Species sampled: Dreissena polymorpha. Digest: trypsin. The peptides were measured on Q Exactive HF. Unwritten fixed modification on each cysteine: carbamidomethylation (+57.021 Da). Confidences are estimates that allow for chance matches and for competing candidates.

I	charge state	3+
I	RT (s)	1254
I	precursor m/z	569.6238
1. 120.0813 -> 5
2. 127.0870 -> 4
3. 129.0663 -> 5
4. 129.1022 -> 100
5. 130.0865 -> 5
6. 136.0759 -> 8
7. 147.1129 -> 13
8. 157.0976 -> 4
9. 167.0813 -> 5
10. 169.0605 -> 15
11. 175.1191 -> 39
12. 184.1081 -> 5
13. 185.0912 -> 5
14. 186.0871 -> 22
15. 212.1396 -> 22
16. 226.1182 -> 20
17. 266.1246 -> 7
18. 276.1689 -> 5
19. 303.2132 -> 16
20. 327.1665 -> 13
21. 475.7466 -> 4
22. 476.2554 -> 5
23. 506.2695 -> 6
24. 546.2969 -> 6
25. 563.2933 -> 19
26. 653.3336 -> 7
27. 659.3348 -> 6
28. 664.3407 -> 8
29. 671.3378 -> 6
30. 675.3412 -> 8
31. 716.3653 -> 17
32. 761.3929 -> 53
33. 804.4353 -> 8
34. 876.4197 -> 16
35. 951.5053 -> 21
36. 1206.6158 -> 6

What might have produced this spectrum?
  M[Oxidation]KPQTTKDPTGPFSR	near certain

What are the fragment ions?
175.1191	y1
506.2695	y4
563.2933	y5
664.3407	y6
761.3929	y7
876.4197	y8
1206.6158	y11
716.3653	y13^2
212.1396	b2-64
327.1665	internal PQT
671.3378	internal PQTTKD
120.0813	Imm-F

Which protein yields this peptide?
Tropomodulin (DPMN_023044, A0A9D4LKB8), residues 57 to 71.